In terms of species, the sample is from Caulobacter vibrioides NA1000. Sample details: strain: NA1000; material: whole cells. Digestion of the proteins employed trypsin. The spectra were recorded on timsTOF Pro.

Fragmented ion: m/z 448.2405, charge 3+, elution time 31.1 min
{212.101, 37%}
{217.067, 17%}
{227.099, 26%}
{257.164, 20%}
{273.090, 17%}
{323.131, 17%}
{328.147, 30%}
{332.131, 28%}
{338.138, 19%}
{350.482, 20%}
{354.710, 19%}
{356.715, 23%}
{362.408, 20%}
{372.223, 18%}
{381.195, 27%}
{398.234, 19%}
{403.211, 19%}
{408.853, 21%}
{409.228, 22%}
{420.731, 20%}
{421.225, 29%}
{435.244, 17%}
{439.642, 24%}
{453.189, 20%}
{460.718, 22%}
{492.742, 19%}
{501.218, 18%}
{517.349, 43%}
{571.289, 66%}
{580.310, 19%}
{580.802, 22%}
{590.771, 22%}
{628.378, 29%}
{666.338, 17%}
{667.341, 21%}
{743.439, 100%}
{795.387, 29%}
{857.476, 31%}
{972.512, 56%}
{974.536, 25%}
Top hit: ALWDNPETLKR
Estimated probability: 0.90
Other contenders: -
Modifications: none; Share of listed intensity explained: 37%; Cleavages seen: 4 of 10; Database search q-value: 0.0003; From protein: D-xylose 1-dehydrogenase (CCNA_03172, A0A0H3CCJ8); Measured neutral mass: 1341.700 Da; Residues whose order the peaks leave open: A1-W3, P6-E7, T8-R11
Assignments: 743.439 is y6, 571.289 is y9-17^2+, 972.512 is y8, 517.349 is y4, 857.476 is y7, 328.147 is int PET, 628.378 is y5-18, 420.731 is y7-17^2+, 372.223 is y6^2+